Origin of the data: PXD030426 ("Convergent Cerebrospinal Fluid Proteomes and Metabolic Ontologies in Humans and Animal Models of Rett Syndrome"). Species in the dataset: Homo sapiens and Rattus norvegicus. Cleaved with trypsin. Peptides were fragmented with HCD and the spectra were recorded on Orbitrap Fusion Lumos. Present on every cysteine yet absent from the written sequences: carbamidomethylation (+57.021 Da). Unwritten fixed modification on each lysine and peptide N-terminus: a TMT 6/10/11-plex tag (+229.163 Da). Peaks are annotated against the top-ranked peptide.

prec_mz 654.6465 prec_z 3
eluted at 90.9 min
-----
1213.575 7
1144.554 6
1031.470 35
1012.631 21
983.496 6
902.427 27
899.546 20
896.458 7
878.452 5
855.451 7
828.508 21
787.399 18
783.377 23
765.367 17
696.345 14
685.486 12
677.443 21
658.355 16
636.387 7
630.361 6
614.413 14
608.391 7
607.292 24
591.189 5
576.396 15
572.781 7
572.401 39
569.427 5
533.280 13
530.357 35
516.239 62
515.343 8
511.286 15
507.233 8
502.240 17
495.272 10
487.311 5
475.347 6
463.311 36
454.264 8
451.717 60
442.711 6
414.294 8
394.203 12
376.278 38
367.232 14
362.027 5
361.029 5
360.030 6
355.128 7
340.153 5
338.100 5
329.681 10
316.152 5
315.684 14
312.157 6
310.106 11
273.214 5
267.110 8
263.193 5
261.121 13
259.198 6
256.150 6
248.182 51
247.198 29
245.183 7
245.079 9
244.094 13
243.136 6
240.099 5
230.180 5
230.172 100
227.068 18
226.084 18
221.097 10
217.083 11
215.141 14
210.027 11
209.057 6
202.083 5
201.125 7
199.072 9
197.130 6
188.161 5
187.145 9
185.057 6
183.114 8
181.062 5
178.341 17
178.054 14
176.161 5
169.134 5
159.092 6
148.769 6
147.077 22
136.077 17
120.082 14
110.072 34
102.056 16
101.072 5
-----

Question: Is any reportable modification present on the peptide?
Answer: No.

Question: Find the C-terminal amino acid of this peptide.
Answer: Residue: glutamine (Q).

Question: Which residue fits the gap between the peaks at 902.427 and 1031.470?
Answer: The gap equals 129.043 and corresponds to glutamate (E), which has a residue mass of 129.043.

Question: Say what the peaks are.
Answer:
y1	147.077
y2	261.121
b1	367.232
b2	454.264
b3	511.286
b4	658.355
b4^2+	329.681
b5	787.399
b5^2+	394.203
b6	902.427
b6^2+	451.717
b7	1031.470
b7^2+	516.239
b8	1144.554
b8^2+	572.781
y2-NH3	244.094
b6-H2O^2+	442.711
b7-H2O^2+	507.233
b9-H2O	1213.575
b9-H2O^2+	607.292
a4	630.361
SEV internal	316.152
imm(Q)	101.072
imm(E)	102.056
imm(H)	110.072
imm(F)	120.082
whole tag	230.172

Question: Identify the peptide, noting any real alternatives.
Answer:
1. HSGFEDELSEVLENQ [high]

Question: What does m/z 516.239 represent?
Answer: The signal at m/z 516.239 is annotated b7^2+: the first 7 residues (HSGFEDE), charge 2+.